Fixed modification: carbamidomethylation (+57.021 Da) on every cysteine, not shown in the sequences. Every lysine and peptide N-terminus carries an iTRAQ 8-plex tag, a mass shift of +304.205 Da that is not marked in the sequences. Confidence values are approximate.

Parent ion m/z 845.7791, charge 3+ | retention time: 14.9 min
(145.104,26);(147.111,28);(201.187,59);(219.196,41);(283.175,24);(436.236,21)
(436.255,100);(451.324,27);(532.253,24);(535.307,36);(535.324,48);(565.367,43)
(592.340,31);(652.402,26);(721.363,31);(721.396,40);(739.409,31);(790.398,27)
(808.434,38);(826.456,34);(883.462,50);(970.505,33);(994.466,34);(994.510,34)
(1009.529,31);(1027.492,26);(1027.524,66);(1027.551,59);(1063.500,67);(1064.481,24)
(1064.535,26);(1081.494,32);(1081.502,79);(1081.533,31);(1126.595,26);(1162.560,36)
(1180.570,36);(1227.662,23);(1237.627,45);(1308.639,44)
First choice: MVGESADSVGATVGSGSSSNK (confidence 99%)
Chemical formula: C89[13C]14H175N29[15N]2O40S; Matched intensity: 64%; Bond coverage: 17 of 20; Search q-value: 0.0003
Peak assignments: b1 436.255, y1 451.324, b2 535.324, y2 565.367, b3 592.340, y3 652.402, b4 721.396, b5-H2O 790.398, y5-H2O 808.434, y5 826.456, y6 883.462, y7 970.505, b7 994.466, y8-H2O 1009.529, y8 1027.524, b8-H2O 1063.500, b8 1081.502, y9 1126.595, b9-H2O 1162.560, b9 1180.570, y10 1227.662, b10 1237.627, b11 1308.639

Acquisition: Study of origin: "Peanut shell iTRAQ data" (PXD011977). Sample species: Arachis hypogaea. Sample details: run type: fraction series; material: shell; extract: high-pH reversed-phase peptide fraction; itraq channels: mixed treatment conditions. The digest was prepared with trypsin. MS instrument: TripleTOF 5600.